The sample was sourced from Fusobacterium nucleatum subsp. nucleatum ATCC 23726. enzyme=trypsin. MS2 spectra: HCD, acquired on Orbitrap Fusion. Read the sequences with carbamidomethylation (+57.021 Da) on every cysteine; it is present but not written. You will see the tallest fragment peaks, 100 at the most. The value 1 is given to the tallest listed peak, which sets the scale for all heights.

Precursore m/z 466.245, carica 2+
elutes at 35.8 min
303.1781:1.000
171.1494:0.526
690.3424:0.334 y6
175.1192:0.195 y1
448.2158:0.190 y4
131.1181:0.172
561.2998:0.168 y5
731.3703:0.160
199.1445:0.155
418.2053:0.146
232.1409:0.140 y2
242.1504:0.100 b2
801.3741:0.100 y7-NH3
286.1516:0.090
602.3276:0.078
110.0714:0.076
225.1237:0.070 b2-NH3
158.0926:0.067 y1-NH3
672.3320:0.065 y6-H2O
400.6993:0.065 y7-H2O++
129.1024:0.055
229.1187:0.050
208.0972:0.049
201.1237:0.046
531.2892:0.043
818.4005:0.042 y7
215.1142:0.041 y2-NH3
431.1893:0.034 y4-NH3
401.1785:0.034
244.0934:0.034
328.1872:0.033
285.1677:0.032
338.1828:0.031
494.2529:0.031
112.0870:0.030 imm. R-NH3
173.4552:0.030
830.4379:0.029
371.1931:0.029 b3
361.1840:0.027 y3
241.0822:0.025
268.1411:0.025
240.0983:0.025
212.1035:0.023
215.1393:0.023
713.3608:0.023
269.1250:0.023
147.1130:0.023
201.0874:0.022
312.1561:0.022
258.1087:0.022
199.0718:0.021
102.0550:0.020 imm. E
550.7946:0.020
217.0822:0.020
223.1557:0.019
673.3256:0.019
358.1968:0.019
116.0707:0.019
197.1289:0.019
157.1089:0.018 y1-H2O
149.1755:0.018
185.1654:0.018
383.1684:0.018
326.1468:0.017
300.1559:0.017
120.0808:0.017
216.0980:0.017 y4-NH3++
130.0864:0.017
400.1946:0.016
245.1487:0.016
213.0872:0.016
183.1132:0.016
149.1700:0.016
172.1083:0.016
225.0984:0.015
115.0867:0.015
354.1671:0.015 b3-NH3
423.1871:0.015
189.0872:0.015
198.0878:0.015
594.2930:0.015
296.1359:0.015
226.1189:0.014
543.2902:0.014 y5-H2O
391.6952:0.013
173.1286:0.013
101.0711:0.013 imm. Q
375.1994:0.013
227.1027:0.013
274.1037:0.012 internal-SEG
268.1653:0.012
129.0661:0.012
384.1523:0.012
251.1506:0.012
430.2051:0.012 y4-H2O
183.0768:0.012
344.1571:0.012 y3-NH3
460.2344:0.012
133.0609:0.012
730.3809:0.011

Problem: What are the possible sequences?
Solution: LQEISEGR [99%]
Further peaks fit a co-eluting peptide: VVENIAER, 2+, precursor 465.26. Ions: b2 199.1445, b3 328.1872, y3 375.1994, y5 602.3276, y6 731.3703, y7 830.4379